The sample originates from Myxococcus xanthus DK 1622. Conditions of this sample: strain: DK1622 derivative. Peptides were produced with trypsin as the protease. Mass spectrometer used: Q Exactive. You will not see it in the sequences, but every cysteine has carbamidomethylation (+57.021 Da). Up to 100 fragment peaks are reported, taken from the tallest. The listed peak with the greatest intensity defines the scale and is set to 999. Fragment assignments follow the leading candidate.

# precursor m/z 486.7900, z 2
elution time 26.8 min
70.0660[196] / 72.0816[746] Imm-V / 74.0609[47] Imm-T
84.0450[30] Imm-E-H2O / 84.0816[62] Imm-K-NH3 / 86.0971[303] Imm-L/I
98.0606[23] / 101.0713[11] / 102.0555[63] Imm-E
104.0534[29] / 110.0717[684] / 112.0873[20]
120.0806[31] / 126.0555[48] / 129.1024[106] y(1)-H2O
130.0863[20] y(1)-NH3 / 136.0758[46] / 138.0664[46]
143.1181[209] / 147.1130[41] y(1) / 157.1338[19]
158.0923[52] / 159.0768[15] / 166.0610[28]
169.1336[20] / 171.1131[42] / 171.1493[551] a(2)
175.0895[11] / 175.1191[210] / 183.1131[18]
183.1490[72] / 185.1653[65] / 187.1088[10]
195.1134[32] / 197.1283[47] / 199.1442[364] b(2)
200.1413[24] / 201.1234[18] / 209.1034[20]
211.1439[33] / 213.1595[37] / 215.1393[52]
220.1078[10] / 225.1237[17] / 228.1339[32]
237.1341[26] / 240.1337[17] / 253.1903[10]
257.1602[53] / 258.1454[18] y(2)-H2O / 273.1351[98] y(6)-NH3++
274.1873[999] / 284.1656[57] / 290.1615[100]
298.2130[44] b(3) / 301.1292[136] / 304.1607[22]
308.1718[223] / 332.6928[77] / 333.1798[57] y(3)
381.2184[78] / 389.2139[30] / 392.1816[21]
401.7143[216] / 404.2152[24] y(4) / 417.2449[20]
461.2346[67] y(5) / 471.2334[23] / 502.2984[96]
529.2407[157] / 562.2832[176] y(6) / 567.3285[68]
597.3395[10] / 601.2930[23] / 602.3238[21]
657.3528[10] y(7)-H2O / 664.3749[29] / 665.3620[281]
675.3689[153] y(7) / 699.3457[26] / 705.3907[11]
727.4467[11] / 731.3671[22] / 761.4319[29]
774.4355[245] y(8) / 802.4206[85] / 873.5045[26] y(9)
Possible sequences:
  VVVLTGAGEK 0.99
Molecular formula: C43H77N11O14 | Calculated monoisotopic mass: 971.5651 Da | Intensity explained: 38% | Cleavages seen: 8 of 9 | From protein: Enoyl-CoA hydratase/isomerase family protein (MXAN_2712, Q1D8U4) | Protein's organism: Myxococcus xanthus | Precursor neutral mass: 971.565 Da | Order not shown by the fragments: G8-E9
Probably co-isolated: AVHYLDVR, 2+, precursor 486.77. Ions: b(2) 171.11, y(1) 175.12, y(2) 274.19, b(3) 308.17, y(3) 389.21, b(4) 471.23, y(4) 502.30, y(5) 665.36, b(6) 699.35, y(6) 802.42